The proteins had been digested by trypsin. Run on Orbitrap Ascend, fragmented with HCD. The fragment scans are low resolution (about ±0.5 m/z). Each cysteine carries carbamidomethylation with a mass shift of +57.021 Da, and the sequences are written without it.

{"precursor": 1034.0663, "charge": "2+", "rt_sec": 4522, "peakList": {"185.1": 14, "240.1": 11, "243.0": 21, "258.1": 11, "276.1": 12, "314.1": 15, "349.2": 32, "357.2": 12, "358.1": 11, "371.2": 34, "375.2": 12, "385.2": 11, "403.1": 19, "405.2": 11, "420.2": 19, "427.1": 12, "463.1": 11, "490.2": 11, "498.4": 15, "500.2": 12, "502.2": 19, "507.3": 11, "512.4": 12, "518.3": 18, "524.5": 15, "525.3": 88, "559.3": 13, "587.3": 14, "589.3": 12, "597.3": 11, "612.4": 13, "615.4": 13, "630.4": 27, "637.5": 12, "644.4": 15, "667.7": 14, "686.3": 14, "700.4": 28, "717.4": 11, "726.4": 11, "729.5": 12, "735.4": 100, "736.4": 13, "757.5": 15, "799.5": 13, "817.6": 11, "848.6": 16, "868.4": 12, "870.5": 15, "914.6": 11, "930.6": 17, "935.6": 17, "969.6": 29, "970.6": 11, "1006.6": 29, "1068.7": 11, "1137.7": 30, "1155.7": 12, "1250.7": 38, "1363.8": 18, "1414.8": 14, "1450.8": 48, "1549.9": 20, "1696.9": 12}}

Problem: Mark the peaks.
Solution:
525.3	y5
735.4	y7 +PL
848.6	y8 +I
935.6	y9 +S
1006.6	y10 +A
1137.7	y11 +M
1250.7	y12 +L
1363.8	y13 +I
1450.8	y14 +S
1549.9	y15 +V
1696.9	y16 +F
243.0	b2 +LE
371.2	b3 +Q
518.3	b4 +F
817.6	b7 +VSI
930.6	b8 +L
507.3	y5-18
717.4	y7-18
500.2	b4-18
686.3	b6-18
799.5	b7-18
490.2	a4
589.3	a5
736.4	y7 isotope

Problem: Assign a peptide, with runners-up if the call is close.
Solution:
1) LEQFVSILMASIPLPDK[+8.0142]AS [high]

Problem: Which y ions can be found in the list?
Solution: y5, y7, y8, y9, y10, y11, y12, y13, y14, y15 and y16.

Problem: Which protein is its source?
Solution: Purine nucleoside phosphorylase (PNP, P00491), residues 271 to 289.

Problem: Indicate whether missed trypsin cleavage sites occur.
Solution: None were missed.